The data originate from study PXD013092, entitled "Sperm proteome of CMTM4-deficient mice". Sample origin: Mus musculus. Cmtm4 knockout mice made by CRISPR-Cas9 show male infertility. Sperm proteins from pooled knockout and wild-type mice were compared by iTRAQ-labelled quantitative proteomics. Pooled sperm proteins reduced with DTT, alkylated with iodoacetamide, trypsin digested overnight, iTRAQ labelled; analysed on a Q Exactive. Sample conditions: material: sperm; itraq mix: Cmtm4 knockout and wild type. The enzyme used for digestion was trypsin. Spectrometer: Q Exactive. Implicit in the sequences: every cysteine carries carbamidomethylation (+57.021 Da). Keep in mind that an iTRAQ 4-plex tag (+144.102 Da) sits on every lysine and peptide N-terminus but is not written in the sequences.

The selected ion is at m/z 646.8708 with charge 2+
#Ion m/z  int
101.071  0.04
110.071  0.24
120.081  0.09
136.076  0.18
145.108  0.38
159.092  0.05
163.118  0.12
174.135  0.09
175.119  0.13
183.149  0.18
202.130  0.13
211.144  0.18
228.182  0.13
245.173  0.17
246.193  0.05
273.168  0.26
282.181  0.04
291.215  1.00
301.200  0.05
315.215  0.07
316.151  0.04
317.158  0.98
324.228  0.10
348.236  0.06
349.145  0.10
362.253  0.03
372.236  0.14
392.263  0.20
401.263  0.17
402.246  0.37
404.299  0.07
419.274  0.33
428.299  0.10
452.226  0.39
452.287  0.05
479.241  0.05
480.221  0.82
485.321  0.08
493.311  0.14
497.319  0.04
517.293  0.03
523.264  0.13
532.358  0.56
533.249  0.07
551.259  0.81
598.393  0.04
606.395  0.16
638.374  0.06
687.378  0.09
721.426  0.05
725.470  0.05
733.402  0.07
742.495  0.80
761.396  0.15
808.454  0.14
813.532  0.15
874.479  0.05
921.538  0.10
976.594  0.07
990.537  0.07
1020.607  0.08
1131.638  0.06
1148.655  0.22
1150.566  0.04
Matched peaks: 291.215 -> y1, 419.274 -> y2, 532.358 -> y3, 742.495 -> y5, 813.532 -> y6, 976.594 -> y7, 202.130 -> b1, 317.158 -> b2, 480.221 -> b3, 551.259 -> b4, 761.396 -> b6, 874.479 -> b7, 401.263 -> y2-H2O, 402.246 -> y2-NH3, 725.470 -> y5-NH3, 533.249 -> b4-H2O, 174.135 -> a1, 452.226 -> a3, 523.264 -> a4, 733.402 -> a6, 183.149 -> int PI-CO, 211.144 -> int PI, 282.181 -> int API, 324.228 -> int PIL, 452.287 -> int PILQ, 101.071 -> immonium Q, 136.076 -> immonium Y, 145.108 -> whole tag
Sequences that fit:
#1 GDYAPILQK 45%
#2 GDYAPIIQK 45%